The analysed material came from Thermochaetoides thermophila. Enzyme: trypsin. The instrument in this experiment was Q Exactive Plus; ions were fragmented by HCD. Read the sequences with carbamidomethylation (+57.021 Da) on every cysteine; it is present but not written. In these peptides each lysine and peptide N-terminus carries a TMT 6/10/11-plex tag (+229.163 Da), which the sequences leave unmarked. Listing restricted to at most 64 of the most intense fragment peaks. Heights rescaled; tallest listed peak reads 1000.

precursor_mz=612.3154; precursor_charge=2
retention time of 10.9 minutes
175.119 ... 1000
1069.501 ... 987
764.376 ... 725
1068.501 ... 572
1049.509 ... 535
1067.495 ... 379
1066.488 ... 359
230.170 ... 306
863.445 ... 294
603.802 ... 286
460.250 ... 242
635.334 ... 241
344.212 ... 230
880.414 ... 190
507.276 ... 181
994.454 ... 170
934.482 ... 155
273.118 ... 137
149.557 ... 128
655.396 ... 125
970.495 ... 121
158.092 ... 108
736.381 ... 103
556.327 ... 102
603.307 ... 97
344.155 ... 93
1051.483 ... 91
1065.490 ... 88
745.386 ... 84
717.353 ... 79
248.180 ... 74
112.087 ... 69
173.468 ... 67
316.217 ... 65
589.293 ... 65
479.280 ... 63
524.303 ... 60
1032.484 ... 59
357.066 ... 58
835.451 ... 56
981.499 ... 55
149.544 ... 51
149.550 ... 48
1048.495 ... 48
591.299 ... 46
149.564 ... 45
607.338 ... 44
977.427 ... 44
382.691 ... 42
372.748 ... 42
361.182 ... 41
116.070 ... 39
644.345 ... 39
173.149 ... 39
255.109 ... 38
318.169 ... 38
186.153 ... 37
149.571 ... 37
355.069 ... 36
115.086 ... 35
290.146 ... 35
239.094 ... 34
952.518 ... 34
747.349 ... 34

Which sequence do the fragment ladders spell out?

Precursor at m/z 612.3154 and 2+, hence neutral mass 1222.616 Da.

y series, C-terminal residue first, counted from water plus a proton (19.018):
y1 175.119: +156.101 = R
y2 290.146: +115.027 = D
y3 361.182: +71.036 = A
y4 460.250: +99.068 = V
y5 589.293: +129.043 = E
y6 717.353: +128.060 = Q
y7 880.414: +163.061 = Y
Final y -> MH+: 343.21 = N with the terminal +229.16

b ladder, read from the N-terminal end, beginning with a proton (1.007):
b1 344.212: +343.205 = N with the terminal +229.16
b2 507.276: +163.064 = Y
b3 635.334: +128.058 = Q
b4 764.376: +129.042 = E
b5 863.445: +99.069 = V
b6 934.482: +71.037 = A
b7 1049.509: +115.027 = D
The gap from the last b ion to the whole peptide (MH+, less water) is 156.10, which corresponds to R

The match is NYQEVADR (calculated mass 1222.615 Da).

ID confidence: 0.99
Marked peaks:
175.119 → y1
290.146 → y2
361.182 → y3
460.250 → y4
589.293 → y5
717.353 → y6
880.414 → y7
344.212 → b1
507.276 → b2
635.334 → b3
764.376 → b4
863.445 → b5
934.482 → b6
1049.509 → b7
158.092 → y1-NH3
273.118 → y2-NH3
344.155 → y3-NH3
747.349 → b4-NH3
1032.484 → b7-NH3
316.217 → a1
479.280 → a2
607.338 → a3
736.381 → a4
835.451 → a5
603.307 → p-H2O++
603.802 → p-NH3++
112.087 → immonium R-NH3
230.170 → intact tag